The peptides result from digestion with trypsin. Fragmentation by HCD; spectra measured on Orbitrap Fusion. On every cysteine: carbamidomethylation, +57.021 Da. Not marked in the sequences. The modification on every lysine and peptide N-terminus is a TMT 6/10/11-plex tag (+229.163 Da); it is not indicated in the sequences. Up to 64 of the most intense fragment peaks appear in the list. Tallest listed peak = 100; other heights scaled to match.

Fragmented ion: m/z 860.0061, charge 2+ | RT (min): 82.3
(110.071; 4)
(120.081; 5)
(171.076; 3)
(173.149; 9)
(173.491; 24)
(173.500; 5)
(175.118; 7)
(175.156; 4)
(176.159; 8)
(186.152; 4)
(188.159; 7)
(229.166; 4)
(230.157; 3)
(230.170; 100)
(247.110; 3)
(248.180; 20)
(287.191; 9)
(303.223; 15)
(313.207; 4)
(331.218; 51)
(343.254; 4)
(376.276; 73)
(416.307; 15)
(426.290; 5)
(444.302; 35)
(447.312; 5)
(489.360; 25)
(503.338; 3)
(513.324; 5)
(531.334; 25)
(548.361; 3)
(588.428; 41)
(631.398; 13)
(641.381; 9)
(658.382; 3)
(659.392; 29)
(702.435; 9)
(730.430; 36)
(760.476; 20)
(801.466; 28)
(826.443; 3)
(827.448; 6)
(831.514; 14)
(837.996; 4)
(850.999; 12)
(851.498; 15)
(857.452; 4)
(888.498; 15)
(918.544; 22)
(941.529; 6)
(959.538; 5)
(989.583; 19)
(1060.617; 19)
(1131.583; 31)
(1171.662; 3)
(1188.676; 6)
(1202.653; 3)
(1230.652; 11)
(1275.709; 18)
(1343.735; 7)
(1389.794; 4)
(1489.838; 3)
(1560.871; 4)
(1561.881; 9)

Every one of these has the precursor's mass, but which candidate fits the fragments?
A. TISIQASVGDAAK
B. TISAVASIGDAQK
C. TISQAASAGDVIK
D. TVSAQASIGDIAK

C (TISQAASAGDVIK). b and y ion matches: 8 for A, 7 for B, 21 for C and 4 for D.

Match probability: 0.99
Marked peaks: 230.170 (tag ion), 303.223 (a1), 331.218 (b1), 376.276 (y1), 416.307 (a2), 426.290 (b2-H2O), 444.302 (b2), 489.360 (y2), 503.338 (a3), 513.324 (b3-H2O), 531.334 (b3), 588.428 (y3), 631.398 (a4), 641.381 (b4-H2O), 659.392 (b4), 702.435 (a5), 730.430 (b5), 760.476 (y5), 801.466 (b6), 831.514 (y6), 850.999 (p-H2O++), 851.498 (p-NH3++), 888.498 (b7), 918.544 (y7), 941.529 (b8-H2O), 959.538 (b8), 989.583 (y8), 1060.617 (y9), 1131.583 (b10), 1188.676 (y10), 1202.653 (a11), 1230.652 (b11), 1275.709 (y11), 1343.735 (b12)